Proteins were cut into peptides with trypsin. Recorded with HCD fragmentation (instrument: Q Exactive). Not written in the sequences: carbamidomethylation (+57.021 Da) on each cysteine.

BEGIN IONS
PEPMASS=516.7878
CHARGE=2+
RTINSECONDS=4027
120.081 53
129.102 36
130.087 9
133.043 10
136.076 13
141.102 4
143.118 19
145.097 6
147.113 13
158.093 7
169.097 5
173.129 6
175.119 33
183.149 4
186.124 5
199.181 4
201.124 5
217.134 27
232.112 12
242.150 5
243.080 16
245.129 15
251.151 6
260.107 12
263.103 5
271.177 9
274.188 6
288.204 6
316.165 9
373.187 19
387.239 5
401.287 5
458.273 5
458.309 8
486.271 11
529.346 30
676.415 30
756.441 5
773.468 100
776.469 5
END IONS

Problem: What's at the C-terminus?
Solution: R, arginine.

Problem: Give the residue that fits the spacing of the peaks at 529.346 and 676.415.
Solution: The observed gap, 147.069, agrees with the residue mass of phenylalanine (F), 147.068.

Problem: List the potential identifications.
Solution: VCPFAGIIR
Posterior probability: 0.99

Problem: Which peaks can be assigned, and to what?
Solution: imm(F) 120.081; imm(C(cam)) 133.043; y1-NH3 158.093; y1 175.119; internal PF-CO 217.134; a2 232.112; internal AGI 242.150; internal PF 245.129; b2 260.107; y2-NH3 271.177; y2 288.204; internal PFA 316.165; internal PFAG 373.187; y7++ 387.239; y3 401.287; y4 458.309; internal PFAGI 486.271; y5 529.346; y6 676.415; y7-NH3 756.441; y7 773.468

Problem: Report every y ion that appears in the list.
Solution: y1, y2, y3, y4, y5, y6 and y7.

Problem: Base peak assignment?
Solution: Ion: y7. m/z: 773.468. Corresponds to the last 7 residues (PFAGIIR), charge 1+.

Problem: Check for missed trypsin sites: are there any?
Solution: Missed sites: 0.